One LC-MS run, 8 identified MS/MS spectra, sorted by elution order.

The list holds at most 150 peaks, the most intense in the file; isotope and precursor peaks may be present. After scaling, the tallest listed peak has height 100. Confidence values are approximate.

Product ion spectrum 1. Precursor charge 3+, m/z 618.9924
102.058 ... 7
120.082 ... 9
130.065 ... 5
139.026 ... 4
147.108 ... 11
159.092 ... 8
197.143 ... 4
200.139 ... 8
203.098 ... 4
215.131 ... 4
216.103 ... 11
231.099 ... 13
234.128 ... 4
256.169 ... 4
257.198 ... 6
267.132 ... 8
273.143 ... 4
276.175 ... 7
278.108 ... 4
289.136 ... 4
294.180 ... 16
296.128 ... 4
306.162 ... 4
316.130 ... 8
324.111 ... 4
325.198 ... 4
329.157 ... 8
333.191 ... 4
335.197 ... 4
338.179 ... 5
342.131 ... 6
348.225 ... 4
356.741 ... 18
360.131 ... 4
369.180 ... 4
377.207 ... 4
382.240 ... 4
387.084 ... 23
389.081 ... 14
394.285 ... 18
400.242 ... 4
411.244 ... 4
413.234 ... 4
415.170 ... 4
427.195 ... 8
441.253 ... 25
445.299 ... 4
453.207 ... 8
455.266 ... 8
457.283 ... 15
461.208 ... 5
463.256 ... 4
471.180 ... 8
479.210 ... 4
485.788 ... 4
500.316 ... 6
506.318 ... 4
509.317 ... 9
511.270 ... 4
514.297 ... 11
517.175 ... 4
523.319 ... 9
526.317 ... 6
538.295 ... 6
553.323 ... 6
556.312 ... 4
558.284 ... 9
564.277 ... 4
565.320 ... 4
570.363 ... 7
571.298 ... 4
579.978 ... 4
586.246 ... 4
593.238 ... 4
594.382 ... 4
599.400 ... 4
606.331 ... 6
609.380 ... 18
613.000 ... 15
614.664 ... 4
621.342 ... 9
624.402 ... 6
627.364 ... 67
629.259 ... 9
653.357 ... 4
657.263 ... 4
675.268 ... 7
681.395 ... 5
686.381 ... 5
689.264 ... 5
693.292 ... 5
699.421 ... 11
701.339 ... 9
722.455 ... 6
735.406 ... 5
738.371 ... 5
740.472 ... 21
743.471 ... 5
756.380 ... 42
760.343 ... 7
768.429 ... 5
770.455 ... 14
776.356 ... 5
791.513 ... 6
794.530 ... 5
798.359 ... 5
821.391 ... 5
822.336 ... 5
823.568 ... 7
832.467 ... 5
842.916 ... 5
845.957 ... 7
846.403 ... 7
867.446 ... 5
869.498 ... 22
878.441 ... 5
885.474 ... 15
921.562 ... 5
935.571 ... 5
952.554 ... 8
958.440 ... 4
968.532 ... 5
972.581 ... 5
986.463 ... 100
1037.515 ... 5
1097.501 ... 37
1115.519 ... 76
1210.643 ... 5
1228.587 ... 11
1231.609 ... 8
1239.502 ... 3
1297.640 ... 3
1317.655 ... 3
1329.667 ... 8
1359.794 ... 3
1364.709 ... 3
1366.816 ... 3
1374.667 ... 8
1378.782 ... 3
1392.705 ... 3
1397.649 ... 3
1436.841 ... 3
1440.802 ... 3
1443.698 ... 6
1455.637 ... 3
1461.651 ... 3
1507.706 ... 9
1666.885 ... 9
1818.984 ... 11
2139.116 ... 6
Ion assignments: y2 at 294.180 | y3 at 441.253 | y5 at 756.380 | y7 at 986.463 | y8 at 1115.519 | y9 at 1228.587 | y11 at 1443.698 | y13^2 at 842.916 | y14^2 at 878.441 | b7 at 740.472 | b8 at 869.498 | b9^2 at 485.788 | y5-H2O at 738.371 | y8-H2O at 1097.501 | b4-H2O at 394.285 | b5-NH3 at 509.317 | b6-H2O at 609.380 | b7-H2O at 722.455 | b9-H2O at 952.554 | b11-H2O at 1210.643 | b14-NH3^2 at 846.403 | parent-H2O^3 at 613.000 | internal AK at 200.139 | internal ET at 231.099 | internal EW at 316.130 | F immonium at 120.082 | W immonium at 159.092
Likeliest peptide: VAKLNTLETEEWFFK (prob. 0.99)
Mods: none
Chemical formula: C88H131N19O25
Mass error: -0.5 ppm

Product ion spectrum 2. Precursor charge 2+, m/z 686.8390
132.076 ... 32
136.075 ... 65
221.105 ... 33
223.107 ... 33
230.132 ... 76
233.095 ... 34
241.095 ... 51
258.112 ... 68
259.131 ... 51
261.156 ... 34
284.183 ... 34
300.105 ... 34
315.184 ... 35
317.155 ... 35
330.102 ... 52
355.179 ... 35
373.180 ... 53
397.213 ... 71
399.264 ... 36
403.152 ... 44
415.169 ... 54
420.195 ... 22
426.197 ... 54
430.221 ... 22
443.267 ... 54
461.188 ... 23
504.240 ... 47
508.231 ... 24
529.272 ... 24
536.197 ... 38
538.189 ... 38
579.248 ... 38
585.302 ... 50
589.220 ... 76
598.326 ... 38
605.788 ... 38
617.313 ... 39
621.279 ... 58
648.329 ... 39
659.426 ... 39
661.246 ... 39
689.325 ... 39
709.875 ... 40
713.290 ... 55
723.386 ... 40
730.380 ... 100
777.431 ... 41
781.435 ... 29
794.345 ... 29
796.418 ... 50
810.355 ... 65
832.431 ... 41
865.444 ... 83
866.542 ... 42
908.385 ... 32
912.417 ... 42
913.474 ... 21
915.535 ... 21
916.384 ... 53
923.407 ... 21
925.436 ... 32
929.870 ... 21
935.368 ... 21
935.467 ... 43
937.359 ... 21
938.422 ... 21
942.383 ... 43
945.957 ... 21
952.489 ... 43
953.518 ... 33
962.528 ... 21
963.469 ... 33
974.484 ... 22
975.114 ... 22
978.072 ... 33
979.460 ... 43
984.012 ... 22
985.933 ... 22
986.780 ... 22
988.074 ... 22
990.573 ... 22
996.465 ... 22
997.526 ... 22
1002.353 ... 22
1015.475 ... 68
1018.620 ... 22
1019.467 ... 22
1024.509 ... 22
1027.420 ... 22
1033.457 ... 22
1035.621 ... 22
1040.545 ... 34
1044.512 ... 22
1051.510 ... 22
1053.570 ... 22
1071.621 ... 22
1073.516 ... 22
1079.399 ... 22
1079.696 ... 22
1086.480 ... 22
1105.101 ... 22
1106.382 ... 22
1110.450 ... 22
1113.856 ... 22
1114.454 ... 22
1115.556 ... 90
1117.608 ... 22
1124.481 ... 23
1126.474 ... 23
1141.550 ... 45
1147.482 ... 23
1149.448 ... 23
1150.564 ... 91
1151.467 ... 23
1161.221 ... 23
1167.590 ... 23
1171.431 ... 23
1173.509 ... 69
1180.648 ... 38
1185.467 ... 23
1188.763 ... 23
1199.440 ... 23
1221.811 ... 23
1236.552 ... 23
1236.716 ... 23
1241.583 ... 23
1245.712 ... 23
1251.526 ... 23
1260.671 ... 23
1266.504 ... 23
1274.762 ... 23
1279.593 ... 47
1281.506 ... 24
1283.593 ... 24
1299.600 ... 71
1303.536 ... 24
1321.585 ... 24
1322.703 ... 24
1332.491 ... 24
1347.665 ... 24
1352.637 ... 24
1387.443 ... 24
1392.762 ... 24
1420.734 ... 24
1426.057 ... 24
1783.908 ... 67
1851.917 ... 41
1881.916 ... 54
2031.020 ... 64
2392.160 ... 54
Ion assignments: y2 at 223.107 | y6 at 723.386 | y8 at 865.444 | y9 at 952.489 | y10 at 1115.556 | b5 at 579.248 | b9 at 1051.510 | b10 at 1150.564 | y9-NH3 at 935.467 | a2 at 230.132 | Y immonium at 136.075
Likeliest peptide: WAYSAAKSWVFG (prob. 0.90)
Mods: none
Chemical formula: C68H89N15O16
Mass error: +1.7 ppm

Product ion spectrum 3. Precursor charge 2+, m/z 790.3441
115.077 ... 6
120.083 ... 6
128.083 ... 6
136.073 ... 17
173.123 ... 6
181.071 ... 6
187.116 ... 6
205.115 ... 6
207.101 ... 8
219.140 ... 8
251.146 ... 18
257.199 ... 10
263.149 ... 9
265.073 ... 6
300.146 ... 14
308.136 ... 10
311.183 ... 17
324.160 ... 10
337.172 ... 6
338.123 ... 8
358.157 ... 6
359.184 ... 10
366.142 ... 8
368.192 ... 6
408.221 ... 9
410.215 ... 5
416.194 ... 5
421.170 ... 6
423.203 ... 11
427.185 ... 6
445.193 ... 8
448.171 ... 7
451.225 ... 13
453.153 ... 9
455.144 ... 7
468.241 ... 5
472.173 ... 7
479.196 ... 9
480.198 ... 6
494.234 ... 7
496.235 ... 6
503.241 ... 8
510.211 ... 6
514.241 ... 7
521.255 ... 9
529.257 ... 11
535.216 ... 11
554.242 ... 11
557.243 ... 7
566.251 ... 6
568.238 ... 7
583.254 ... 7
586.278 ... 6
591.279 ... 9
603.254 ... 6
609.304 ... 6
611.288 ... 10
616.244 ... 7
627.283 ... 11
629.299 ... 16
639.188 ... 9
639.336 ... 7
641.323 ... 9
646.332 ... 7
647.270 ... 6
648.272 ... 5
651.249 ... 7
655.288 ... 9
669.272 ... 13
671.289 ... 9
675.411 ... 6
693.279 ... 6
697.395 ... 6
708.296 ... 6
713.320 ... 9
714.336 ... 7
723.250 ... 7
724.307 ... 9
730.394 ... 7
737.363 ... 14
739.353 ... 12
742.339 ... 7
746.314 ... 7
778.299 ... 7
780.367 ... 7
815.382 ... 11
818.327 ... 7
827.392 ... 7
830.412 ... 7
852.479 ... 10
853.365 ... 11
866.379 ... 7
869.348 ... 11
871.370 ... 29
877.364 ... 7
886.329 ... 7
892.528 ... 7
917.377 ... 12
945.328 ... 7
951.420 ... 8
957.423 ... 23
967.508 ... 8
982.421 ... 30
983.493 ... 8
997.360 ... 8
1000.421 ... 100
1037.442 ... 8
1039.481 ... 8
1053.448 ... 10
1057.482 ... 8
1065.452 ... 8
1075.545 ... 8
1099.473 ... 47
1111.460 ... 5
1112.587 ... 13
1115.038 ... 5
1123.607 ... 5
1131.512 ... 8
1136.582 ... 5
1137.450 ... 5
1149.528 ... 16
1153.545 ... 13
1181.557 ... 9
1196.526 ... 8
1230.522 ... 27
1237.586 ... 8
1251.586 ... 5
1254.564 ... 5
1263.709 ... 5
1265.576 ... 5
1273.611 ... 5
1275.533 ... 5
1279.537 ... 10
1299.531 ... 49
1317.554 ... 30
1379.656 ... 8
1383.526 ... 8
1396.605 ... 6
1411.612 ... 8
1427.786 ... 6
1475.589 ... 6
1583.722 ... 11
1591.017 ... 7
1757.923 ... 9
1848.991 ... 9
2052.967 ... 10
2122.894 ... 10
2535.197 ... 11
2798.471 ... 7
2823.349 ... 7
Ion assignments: y2 at 263.149 | b2 at 251.146 | b4 at 423.203 | b5 at 554.242 | b6 at 655.288 | b8 at 871.370 | b9 at 1000.421 | b10 at 1099.473 | b11 at 1230.522 | b12 at 1317.554 | b7-H2O at 724.307 | b8-H2O at 853.365 | b8-H2O^2 at 427.185 | b12-H2O at 1299.531 | internal SEEV at 445.193
Likeliest peptide: HLGDMTSEEVMSLM (prob. 0.99)
Mods: none
Chemical formula: C64H106N16O24S3
Mass error: +0.5 ppm

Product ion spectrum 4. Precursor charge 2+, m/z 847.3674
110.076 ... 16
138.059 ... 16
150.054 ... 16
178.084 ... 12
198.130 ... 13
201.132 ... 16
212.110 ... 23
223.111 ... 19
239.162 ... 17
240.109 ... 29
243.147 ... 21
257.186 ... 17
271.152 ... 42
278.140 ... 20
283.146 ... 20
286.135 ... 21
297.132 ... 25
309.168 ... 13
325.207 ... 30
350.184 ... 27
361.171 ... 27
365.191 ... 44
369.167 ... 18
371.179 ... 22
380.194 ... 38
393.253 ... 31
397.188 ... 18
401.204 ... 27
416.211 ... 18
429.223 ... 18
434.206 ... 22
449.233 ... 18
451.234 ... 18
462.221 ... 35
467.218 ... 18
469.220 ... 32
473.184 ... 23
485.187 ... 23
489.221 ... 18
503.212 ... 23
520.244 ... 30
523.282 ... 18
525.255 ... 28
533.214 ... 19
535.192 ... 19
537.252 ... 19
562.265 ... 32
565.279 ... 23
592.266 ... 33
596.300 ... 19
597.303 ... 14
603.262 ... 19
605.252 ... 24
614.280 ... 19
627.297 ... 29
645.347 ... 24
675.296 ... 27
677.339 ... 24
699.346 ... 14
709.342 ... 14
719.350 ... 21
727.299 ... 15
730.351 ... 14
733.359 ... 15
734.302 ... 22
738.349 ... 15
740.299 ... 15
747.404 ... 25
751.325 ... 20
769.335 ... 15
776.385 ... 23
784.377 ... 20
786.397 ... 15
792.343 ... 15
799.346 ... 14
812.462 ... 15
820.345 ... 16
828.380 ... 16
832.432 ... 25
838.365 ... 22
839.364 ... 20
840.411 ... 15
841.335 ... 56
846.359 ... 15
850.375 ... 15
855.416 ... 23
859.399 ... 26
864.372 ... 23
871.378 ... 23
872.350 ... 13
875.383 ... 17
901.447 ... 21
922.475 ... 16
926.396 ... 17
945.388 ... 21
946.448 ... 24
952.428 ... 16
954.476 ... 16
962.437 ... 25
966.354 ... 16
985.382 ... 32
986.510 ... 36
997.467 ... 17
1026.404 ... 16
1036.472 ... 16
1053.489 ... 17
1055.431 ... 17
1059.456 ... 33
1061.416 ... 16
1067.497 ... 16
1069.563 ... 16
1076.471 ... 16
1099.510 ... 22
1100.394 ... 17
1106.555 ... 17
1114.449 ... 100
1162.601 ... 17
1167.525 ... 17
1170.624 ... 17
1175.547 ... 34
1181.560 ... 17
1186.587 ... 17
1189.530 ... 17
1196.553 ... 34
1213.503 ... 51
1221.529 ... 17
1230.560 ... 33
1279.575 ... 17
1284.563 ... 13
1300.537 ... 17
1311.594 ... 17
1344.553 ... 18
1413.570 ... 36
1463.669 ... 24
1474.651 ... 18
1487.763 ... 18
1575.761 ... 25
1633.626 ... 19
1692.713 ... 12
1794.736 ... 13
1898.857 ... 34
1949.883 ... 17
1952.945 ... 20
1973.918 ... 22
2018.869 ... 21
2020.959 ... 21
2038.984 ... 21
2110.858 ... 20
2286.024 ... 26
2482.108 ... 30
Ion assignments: y7 at 838.365 | b3 at 365.191 | b5 at 537.252 | b7 at 769.335 | b9 at 985.382 | b10 at 1114.449 | b11 at 1213.503 | b12 at 1344.553 | y5-H2O at 562.265 | y7-H2O at 820.345 | b7-H2O at 751.325 | b13-H2O at 1413.570 | y7 13C at 839.364
Likeliest peptide: NHLGDMTSEEVMSLM (prob. 0.90)
Mods: none
Chemical formula: C68H112N18O26S3
Mass error: +2.7 ppm

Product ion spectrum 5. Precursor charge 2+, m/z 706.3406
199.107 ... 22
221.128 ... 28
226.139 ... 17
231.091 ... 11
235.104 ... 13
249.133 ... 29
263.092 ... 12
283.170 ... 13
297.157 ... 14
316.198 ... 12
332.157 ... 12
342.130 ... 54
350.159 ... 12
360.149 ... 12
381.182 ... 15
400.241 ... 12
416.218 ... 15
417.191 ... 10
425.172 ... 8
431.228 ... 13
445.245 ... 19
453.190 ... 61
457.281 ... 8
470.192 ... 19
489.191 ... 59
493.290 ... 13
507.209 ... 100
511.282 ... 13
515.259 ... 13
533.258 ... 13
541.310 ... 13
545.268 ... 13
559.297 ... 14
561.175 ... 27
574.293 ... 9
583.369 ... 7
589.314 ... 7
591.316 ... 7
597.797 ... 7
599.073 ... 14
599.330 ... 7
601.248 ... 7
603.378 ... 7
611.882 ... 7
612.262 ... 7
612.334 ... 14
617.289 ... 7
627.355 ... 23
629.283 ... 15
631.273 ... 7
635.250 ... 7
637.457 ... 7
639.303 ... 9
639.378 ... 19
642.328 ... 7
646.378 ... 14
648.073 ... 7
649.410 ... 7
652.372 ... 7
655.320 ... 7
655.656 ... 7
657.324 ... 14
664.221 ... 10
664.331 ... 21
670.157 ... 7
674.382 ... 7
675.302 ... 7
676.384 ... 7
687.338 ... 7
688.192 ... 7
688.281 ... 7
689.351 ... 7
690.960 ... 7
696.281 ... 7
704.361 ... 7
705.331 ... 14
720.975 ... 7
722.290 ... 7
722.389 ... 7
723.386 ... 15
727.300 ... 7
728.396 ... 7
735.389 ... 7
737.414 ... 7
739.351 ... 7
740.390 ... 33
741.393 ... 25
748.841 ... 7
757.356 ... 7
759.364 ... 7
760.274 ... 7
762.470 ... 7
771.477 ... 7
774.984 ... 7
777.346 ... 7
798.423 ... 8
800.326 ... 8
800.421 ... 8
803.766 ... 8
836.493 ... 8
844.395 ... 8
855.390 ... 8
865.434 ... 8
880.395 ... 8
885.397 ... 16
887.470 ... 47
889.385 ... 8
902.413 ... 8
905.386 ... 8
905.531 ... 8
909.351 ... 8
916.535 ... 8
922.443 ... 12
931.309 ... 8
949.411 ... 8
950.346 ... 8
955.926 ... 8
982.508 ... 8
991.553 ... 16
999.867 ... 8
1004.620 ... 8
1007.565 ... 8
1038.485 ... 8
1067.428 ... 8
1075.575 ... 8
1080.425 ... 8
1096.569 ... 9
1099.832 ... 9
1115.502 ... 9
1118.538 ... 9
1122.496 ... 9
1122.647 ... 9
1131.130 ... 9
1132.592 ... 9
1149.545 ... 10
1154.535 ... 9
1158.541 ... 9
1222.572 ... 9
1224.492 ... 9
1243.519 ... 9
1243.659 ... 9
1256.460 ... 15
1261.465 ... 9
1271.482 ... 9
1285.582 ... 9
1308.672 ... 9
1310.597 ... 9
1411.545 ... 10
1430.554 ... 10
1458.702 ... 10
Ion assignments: y5 at 545.268 | y6 at 642.328 | y7 at 757.356 | y8 at 885.397 | y12 at 1310.597 | b2 at 199.107 | b6 at 655.320 | b11 at 1149.545 | y3-NH3 at 360.149
Likeliest peptide: TPKPCQDPPANFP (prob. 0.90)
Mods: none
Chemical formula: C63H94N16O19S
Mass error: +4.6 ppm

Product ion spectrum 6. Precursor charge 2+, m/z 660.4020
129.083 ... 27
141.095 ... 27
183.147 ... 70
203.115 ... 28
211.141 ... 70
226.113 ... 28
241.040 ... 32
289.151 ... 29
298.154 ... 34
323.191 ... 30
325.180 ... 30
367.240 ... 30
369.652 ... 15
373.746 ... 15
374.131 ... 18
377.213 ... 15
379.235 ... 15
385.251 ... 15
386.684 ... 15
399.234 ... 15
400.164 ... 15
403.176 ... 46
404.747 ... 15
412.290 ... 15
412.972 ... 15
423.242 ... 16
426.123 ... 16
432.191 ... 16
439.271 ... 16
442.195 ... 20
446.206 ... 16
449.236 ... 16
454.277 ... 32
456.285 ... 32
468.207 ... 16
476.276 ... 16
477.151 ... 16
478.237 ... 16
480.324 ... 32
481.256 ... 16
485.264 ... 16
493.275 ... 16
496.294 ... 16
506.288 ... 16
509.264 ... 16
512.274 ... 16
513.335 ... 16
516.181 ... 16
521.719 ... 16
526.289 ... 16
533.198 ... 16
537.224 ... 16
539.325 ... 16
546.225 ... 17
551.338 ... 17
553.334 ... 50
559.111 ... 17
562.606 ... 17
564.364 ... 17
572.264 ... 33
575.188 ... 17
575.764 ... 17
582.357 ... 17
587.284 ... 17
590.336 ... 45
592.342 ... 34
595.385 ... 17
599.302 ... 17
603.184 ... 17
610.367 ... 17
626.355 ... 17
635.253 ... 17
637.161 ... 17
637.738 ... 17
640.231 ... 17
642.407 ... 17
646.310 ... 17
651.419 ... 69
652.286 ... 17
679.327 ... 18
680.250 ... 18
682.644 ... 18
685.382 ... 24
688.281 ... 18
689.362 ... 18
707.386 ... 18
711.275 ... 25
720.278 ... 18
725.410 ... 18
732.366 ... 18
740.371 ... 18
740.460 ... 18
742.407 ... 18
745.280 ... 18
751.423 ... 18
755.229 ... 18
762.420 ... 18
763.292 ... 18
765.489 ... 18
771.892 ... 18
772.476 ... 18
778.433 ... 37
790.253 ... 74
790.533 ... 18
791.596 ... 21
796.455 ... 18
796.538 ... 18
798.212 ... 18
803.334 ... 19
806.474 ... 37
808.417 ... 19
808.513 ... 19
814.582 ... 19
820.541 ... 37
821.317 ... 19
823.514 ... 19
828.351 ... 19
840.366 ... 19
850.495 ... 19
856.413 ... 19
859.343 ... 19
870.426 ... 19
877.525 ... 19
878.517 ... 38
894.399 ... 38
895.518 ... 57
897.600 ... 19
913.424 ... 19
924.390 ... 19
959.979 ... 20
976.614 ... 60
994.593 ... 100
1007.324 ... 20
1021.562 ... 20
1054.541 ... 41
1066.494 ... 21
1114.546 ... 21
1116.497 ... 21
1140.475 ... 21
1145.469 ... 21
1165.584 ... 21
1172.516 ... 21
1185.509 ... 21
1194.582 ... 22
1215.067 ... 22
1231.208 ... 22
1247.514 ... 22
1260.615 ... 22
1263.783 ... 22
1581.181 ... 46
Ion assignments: y6 at 595.385 | y9 at 878.517 | b4 at 385.251 | b6 at 539.325 | b7 at 626.355 | b8 at 725.410 | b10 at 895.518 | b11 at 994.593 | b4-H2O at 367.240 | b9-H2O at 806.474 | b10-H2O at 877.525
Likeliest peptide: SVVVGPSVVAVPLP (prob. 0.90)
Mods: none
Chemical formula: C62H106N14O17
Mass error: +2.6 ppm

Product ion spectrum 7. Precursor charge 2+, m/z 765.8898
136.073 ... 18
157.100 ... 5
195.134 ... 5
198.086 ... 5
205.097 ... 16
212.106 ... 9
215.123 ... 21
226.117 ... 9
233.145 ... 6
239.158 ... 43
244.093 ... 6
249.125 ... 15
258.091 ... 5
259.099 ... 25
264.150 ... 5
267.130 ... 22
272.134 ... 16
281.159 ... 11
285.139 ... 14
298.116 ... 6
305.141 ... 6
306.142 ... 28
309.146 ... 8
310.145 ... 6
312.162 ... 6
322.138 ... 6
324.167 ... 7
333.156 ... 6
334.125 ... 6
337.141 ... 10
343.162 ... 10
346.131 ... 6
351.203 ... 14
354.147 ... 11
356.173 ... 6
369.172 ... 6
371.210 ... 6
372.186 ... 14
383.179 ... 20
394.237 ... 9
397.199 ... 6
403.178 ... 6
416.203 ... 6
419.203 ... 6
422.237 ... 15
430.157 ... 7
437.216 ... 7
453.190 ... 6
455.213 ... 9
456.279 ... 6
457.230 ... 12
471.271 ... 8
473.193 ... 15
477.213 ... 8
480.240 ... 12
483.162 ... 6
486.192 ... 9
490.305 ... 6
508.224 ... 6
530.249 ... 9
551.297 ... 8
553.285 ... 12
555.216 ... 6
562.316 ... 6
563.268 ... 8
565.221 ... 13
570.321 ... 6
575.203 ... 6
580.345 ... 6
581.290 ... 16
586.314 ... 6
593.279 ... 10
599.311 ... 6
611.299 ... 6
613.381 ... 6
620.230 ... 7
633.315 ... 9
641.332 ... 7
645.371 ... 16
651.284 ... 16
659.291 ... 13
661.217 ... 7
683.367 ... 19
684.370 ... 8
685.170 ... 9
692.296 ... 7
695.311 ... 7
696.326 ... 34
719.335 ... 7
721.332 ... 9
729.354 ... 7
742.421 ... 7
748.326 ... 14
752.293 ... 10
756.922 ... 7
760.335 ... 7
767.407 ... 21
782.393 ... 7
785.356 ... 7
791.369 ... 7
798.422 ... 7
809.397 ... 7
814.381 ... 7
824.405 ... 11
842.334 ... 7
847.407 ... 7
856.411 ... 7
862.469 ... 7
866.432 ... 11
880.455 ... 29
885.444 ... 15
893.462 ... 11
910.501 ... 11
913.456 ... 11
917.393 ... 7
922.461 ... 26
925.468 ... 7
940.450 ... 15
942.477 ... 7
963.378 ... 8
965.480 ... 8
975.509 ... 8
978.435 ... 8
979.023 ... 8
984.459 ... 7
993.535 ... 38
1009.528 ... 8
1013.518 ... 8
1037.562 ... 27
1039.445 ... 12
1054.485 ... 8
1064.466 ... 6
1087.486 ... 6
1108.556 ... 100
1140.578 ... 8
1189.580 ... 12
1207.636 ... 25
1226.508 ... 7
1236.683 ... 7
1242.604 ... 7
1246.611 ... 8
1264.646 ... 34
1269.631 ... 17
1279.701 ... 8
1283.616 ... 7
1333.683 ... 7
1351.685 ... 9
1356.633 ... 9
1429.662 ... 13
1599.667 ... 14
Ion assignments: y2 at 267.130 | b5 at 422.237 | b9 at 880.455 | b10 at 993.535 | b11 at 1108.556 | b12 at 1207.636 | b13 at 1264.646 | y2-H2O at 249.125 | y3-H2O at 306.142 | y6-H2O at 633.315 | b10-H2O at 975.509 | b13-H2O at 1246.611 | internal PPGV at 351.203 | internal DLID at 457.230
Likeliest peptide: APPGVETDLIDVGFT (prob. 0.90)
Mods: none
Chemical formula: C69H107N15O24
Mass error: +2.4 ppm

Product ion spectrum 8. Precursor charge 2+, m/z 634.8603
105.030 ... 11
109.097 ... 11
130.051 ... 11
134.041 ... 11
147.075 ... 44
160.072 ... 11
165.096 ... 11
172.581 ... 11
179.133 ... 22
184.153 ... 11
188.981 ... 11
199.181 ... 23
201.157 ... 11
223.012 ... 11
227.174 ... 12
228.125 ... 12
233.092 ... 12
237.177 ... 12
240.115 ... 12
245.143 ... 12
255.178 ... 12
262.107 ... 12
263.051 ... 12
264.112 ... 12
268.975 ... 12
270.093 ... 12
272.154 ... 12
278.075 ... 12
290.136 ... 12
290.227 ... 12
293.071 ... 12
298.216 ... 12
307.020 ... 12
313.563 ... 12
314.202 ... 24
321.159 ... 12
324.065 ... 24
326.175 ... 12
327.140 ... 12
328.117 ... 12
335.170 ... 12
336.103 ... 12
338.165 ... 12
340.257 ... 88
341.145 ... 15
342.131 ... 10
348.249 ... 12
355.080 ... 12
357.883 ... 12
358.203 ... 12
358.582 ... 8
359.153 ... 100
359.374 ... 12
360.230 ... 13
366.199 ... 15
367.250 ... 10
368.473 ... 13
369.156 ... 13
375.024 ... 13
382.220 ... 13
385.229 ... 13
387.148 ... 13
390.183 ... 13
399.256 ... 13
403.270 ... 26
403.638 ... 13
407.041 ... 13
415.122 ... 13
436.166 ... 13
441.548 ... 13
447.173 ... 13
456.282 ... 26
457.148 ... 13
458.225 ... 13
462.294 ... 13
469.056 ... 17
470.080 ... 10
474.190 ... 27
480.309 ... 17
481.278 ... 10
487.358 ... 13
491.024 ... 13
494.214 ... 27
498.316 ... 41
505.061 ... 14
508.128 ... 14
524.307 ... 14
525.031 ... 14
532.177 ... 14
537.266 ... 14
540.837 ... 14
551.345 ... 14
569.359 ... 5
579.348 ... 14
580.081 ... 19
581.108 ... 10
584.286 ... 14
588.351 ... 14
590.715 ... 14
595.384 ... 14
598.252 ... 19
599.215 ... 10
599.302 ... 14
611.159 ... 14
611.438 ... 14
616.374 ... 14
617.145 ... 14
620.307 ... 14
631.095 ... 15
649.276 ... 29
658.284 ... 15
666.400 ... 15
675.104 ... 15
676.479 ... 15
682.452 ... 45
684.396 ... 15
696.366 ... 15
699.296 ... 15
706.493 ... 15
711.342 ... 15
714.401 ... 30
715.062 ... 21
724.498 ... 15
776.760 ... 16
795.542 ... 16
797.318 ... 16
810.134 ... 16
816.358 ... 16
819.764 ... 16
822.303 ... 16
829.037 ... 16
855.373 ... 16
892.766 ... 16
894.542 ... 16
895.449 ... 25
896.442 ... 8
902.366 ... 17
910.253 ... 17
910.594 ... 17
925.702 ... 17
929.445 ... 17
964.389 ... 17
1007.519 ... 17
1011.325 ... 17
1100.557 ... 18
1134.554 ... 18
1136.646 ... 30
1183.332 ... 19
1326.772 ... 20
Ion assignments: y1 at 147.075 | y3 at 359.153 | y4 at 474.190 | y8 at 816.358 | y9 at 929.445 | b2 at 227.174 | b3 at 340.257 | b7 at 724.498 | b8 at 795.542 | y1-NH3 at 130.051 | y3-H2O at 341.145 | y3-NH3 at 342.131 | y4-NH3 at 457.148 | y7-H2O at 711.342 | b7-H2O at 706.493 | a2 at 199.181
Likeliest peptide: LILLSALADPDQ (prob. 0.95)
Mods: none
Chemical formula: C57H97N13O19
Mass error: +2.9 ppm

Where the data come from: This sample is of Homo sapiens origin. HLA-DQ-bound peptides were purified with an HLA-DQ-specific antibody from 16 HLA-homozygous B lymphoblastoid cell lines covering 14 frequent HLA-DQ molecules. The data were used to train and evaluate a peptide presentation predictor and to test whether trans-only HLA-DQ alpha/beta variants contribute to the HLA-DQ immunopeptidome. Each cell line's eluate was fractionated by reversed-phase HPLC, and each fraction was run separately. Prep note: protease digestion skipped. MS instrument: TripleTOF 5600.